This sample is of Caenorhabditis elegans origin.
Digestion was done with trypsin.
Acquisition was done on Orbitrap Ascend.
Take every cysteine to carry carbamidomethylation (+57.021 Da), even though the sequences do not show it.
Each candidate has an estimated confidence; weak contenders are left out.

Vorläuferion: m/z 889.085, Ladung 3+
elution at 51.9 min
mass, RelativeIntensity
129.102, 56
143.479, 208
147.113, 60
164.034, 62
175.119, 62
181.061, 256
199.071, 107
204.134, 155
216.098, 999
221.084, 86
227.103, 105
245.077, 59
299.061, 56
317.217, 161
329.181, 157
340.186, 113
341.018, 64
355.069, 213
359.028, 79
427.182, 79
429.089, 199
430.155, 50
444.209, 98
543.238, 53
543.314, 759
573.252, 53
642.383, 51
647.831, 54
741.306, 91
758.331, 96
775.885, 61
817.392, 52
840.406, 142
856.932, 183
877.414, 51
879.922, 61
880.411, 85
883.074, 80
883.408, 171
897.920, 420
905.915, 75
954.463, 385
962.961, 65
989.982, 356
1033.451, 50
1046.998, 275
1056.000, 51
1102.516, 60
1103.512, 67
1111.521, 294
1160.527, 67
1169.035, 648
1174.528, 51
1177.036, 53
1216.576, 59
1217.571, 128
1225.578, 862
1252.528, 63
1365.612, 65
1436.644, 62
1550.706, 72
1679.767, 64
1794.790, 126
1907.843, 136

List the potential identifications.
- SQLDENAIDEQESYRNMVPEIGK: very strong, 99%

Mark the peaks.
129.10 is y1-H2O, 147.11 is y1, 199.07 is b2-NH3, 204.13 is y2, 216.10 is b2, 227.10 is internal PE, 245.08 is internal DE, 317.22 is y3, 329.18 is b3, 340.19 is internal PEI, 427.18 is b4-NH3, 430.16 is internal DENA, 444.21 is b4, 543.31 is y5, 573.25 is b5, 642.38 is y6, 741.31 is b7-NH3, 758.33 is b7, 775.89 is y13++, 817.39 is y21+++, 840.41 is y14++, 883.07 is p-H2O+++, 883.41 is p-NH3+++, 897.92 is y15++, 954.46 is y16++, 989.98 is y17++, 1047.00 is y18++, 1102.52 is y19-H2O++, 1111.52 is y19++, 1160.53 is y20-NH3++, 1169.04 is y20++, 1216.58 is y21-H2O++, 1225.58 is y21++